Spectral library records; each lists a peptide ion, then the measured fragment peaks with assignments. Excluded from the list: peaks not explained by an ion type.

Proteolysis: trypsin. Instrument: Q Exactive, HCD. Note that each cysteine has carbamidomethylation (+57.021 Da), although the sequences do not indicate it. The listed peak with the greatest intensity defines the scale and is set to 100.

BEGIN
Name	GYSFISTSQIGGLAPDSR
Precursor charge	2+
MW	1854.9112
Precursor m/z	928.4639
m/z,I,ion
175.120,27,y(1)
228.134,37,internal IGG
262.151,100,y(2)
308.123,26,b(3)
474.230,28,y(4)
772.392,38,y(8)
885.493,42,y(9)
1013.527,26,y(10)
1288.659,89,y(13)
1401.738,29,y(14)
END
Probability: 99%

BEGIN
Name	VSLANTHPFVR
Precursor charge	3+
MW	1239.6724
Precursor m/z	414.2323
m/z,I,ion
86.097,100,Imm-L/I
87.056,6,Imm-N
110.071,30,Imm-H
112.087,6,Imm-R-NH3
120.081,24,Imm-F
157.134,10,internal LA-CO
158.093,7,y(1)-NH3
159.113,15,a(2)
169.097,8,b(2)-H2O
173.128,33,internal SL-CO
175.119,39,y(1)
183.113,7,internal SL-H2O
185.128,8,internal LA
187.108,12,b(2)
201.124,17,internal SL
328.187,6,y(5)^2
386.204,5,internal SLAN
471.251,11,y(8)^2
501.284,6,y(4)-NH3
518.308,60,y(4)
655.365,11,y(5)
756.413,10,y(6)
870.460,13,y(7)
941.489,10,y(8)
END
Probability: 99%

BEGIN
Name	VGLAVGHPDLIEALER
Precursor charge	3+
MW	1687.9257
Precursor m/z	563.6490
m/z,I,ion
129.102,16,a(2)
157.097,15,b(2)
175.119,28,y(1)
242.150,21,internal GLA
294.157,10,internal VGH
326.174,7,internal PDL
365.191,9,internal AVGH
488.283,21,y(4)
587.818,6,y(10)-H2O^2
617.326,15,y(5)
639.336,8,internal PDLIEA
710.379,7,y(13)^2
843.485,24,y(7)
959.532,7,b(10)
1055.571,100,y(9)
1249.651,11,y(11)
END
Probability: 99%

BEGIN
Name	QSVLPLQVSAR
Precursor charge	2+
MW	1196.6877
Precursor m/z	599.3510
m/z,I,ion
84.045,21,Imm-Q-NH3
86.097,100,Imm-L/I
101.071,14,a(1)
158.092,3,y(1)-NH3
175.119,15,y(1)
183.149,6,internal LP-CO
185.164,8,internal VL-CO
188.103,3,a(2)
198.088,11,b(2)-H2O
199.071,3,b(2)-NH3
211.145,3,internal LP
213.160,3,internal VL
216.098,10,b(2)
242.149,7,internal LQ
297.156,18,b(3)-H2O
315.168,7,b(3)
333.187,4,y(3)
339.203,9,internal PLQ
385.728,4,y(7)^2
410.238,3,b(4)-H2O
432.253,3,y(4)
560.314,6,y(5)
673.396,4,y(6)
770.451,61,y(7)
883.532,14,y(8)
982.598,6,y(9)
1069.626,3,y(10)
END
Probability: 99%

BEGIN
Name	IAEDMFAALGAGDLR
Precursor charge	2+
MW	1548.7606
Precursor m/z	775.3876
m/z,I,ion
157.134,41,a(2)
185.129,57,b(2)
288.203,100,y(2)
588.314,43,y(6)
701.390,34,y(7)
772.432,63,y(8)
843.462,57,y(9)
990.537,80,y(10)
1236.597,30,y(12)
END
Probability: 99%

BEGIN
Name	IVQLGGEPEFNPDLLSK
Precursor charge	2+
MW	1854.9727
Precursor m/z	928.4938
m/z,I,ion
147.112,16,y(1)
185.165,51,a(2)
187.072,13,internal GE
213.160,39,b(2)
214.154,18,internal QL-CO
227.103,19,internal EP
228.134,35,internal VQ
234.145,21,y(2)
242.151,18,internal QL
244.092,24,internal GGE
299.173,24,internal QLG
326.170,27,internal PDL
341.218,100,b(3)
374.170,18,internal PEF
439.256,15,internal PDLL
460.312,13,y(4)
488.211,45,internal PEFN
672.397,80,y(6)
700.289,24,internal PEFNPD
786.431,25,y(7)
933.513,19,y(8)
1159.602,96,y(10)
1402.684,34,y(13)
END
Probability: 99%